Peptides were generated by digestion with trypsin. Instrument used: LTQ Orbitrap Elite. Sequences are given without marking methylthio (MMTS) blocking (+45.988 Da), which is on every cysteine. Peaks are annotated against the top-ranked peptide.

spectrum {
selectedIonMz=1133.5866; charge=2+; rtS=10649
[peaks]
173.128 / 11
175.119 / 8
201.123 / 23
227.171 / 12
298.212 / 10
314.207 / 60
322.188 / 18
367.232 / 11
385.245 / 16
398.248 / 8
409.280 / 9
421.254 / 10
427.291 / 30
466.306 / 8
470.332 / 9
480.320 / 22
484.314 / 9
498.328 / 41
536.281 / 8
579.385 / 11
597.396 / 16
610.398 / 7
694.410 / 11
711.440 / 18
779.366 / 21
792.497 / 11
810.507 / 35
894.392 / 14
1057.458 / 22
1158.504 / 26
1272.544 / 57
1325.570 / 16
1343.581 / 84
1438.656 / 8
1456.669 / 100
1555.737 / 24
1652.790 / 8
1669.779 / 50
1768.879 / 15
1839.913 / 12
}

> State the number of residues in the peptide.
Residue count: 20.

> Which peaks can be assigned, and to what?
y1	175.119
y2	322.188
y3	421.254
y4	536.281
y6	779.366
y7	894.392
y8	1057.458
y9	1158.504
y10	1272.544
y11	1343.581
y12	1456.669
y13	1555.737
y14	1669.779
b2	201.123
b3	314.207
b4	427.291
b5	498.328
b6	597.396
b7	711.440
b8	810.507
y11-18	1325.570
y12-18	1438.656
b4-18	409.280
b5-18	480.320
b6-18	579.385
b7-17	694.410
b8-18	792.497
a2	173.128
a5	470.332
LLA internal	298.212

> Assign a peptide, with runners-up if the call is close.
SILLAVNVLANTYDNEDVFR
Est. probability: 0.99
Other possibilities: -

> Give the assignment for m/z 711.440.
Assignment for m/z 711.440: b7, i.e. the first 7 residues (SILLAVN), charge 1+.

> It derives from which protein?
GLOBIN domain-containing protein (HPBE_LOCUS26522, A0A183GV03), residues 88 to 107; the same sequence is also encoded elsewhere (other genes: 1).